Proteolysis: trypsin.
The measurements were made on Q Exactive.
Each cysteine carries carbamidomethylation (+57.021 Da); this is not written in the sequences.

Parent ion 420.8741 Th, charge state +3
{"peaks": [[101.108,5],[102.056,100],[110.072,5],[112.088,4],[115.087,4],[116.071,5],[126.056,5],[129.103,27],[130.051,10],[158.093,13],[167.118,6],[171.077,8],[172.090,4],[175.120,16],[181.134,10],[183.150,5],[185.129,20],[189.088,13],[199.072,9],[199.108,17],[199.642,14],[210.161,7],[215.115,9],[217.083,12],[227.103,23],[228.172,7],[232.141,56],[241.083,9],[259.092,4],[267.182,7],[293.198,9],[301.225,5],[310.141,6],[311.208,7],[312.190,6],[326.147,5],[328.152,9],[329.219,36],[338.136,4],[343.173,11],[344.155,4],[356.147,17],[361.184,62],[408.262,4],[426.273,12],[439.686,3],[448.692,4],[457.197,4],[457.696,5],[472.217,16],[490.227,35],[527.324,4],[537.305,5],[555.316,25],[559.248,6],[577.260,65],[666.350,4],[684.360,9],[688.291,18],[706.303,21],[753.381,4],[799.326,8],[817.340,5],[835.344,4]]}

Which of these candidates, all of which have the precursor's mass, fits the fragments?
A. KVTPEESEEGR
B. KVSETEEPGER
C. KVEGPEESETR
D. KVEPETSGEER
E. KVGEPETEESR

Chosen: A (KVTPEESEEGR). Ion types: b and y; matched: 12 for A, 3 for B, 2 for C, 5 for D and 2 for E.

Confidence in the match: firm, 99%
Identified fragments: 175.120 y1; 232.141 y2; 361.184 y3; 490.227 y4; 577.260 y5; 706.303 y6; 835.344 y7; 228.172 b2; 329.219 b3; 426.273 b4; 555.316 b5; 684.360 b6; 158.093 y1-NH3; 215.115 y2-NH3; 343.173 y3-H2O; 344.155 y3-NH3; 172.090 y3-H2O^2+; 472.217 y4-H2O; 559.248 y5-H2O; 688.291 y6-H2O; 817.340 y7-H2O; 457.696 y8-H2O^2+; 210.161 b2-H2O; 311.208 b3-H2O; 312.190 b3-NH3; 408.262 b4-H2O; 537.305 b5-H2O; 666.350 b6-H2O; 753.381 b7-H2O; 101.108 a1; 301.225 a3; 527.324 a5; 189.088 internal ES-CO; 199.072 internal ES-H2O; 199.108 internal TP; 217.083 internal ES; 227.103 internal PE; 241.083 internal EE-H2O; 259.092 internal EE; 310.141 internal TPE-H2O; 328.152 internal TPE; 338.136 internal PEE-H2O; 356.147 internal PEE; 457.197 internal TPEE; 102.056 E immonium; 112.088 R-NH3 immonium